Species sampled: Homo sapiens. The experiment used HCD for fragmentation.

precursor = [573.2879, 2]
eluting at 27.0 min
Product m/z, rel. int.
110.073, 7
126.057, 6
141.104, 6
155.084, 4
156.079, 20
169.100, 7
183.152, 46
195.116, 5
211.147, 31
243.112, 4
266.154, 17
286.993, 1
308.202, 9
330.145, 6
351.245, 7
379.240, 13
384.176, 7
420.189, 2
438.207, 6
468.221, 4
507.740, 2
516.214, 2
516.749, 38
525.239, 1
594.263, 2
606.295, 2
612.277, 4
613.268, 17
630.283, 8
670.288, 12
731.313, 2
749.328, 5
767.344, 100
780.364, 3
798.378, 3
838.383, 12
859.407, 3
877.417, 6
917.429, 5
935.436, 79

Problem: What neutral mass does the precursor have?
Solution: Using (m/z − 1.00728) × 2, the mass is 1144.561 Da.

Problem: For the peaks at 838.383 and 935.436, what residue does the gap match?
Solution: The residue matching the gap of 97.053 is proline (P), residue mass 97.053.

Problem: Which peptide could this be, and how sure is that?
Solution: LPPAPGPGESSH
Confidence: 99%

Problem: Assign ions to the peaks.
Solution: immonium H at 110.073 | internal PA-CO at 141.104 | internal PG at 155.084 | y1 at 156.079 | internal PA at 169.100 | a2 at 183.152 | internal PP at 195.116 | b2 at 211.147 | y2 at 243.112 | internal PPA at 266.154 | b3 at 308.202 | y3 at 330.145 | a4 at 351.245 | b4 at 379.240 | y8²⁺ at 384.176 | internal PGPGE at 438.207 | y10²⁺ at 468.221 | y11-H2O²⁺ at 507.740 | y5 at 516.214 | y11²⁺ at 516.749 | internal PGPGES at 525.239 | y6 at 613.268 | y7 at 670.288 | y8-H2O at 749.328 | y8 at 767.344 | y9 at 838.383 | y10-H2O at 917.429 | y10 at 935.436

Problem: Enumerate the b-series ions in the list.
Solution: b2, b3 and b4.

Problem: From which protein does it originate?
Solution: Fc receptor-like protein 4 (FCRL4, Q96PJ5), residues 427 to 438.